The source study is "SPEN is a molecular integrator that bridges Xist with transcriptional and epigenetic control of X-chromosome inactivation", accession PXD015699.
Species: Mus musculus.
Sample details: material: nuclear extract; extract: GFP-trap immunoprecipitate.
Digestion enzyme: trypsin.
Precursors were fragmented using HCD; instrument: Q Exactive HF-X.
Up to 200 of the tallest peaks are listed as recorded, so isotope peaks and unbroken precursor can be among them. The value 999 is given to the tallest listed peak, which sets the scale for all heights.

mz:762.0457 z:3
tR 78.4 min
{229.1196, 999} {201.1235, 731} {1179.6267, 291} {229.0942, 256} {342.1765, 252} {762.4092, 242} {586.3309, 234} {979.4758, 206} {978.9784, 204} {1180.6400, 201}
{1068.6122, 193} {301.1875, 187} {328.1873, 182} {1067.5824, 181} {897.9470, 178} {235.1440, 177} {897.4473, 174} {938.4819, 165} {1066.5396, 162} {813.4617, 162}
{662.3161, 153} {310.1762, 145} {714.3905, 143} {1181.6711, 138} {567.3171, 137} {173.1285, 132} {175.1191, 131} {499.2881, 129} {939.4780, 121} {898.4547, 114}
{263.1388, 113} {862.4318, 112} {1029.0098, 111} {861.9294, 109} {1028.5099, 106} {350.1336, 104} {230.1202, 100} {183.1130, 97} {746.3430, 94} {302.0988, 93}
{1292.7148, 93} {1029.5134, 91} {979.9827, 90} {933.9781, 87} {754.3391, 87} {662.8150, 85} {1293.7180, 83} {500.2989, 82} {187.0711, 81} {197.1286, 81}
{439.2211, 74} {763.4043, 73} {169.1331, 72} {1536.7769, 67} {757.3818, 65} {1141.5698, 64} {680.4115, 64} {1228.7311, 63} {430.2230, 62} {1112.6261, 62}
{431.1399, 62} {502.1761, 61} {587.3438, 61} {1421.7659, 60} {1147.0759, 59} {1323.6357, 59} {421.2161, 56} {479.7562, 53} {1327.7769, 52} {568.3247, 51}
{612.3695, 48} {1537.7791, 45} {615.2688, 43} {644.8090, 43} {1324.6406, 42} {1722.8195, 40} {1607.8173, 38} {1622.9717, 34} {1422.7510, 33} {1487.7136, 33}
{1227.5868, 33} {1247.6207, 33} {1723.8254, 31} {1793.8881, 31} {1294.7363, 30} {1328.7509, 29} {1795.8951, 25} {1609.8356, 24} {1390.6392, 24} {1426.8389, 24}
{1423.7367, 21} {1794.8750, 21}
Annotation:
y2 +YK 310.1762
y3 +E 439.2211
y4 +K 567.3171
y7 +EEI 938.4819
y8 +Q 1066.5396
y9 +L 1179.6267
y10 +I 1292.7148
y11 +E 1421.7659
y12 +D 1536.7769
y13 +A 1607.8173
y14++ +D 861.9294
y15 +A 1793.8881
y15++ 897.4473
y16++ +Y 978.9784
y17++ +V 1028.5099
b2 +VE 229.1196
b3 +V 328.1873
y3-H2O 421.2161
a2 201.1235
int(AD) 187.0711
int(VY-CO) 235.1440
int(VY) 263.1388
int(DAD) 302.0988
int(YAD) 350.1336
int(DADE) 431.1399
b2 M+1 230.1202
y4 M+1 568.3247
y14++ M+1 862.4318
y15++ M+1 897.9470
y15++ M+2 898.4547
y7 M+1 939.4780
y16++ M+1 979.4758
y16++ M+2 979.9827
y17++ M+1 1029.0098
y17++ M+2 1029.5134
y9 M+1 1180.6400
y10 M+1 1293.7180
y12 M+1 1537.7791
Leading candidate: VEVYADADEILQEEIKEYK
Chance of being right: 99%
Molecular formula: C102H158N22O37
Theoretical neutral mass: 2283.1158 Da
Error: -0.2 ppm
Cleavages seen: 14 of 18
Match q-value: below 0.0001
Organism: Mus musculus
Precursor neutral mass: 2283.115 Da
Residues whose order the peaks leave open: V1-E2, E13-I15, Y18-K19
Probably co-isolated: NNLLGLEGVLPTPGK (2+, m/z 761.44): b2 229.0942, y3 301.1875, b3 342.1765, y5 499.2881, y6 612.3695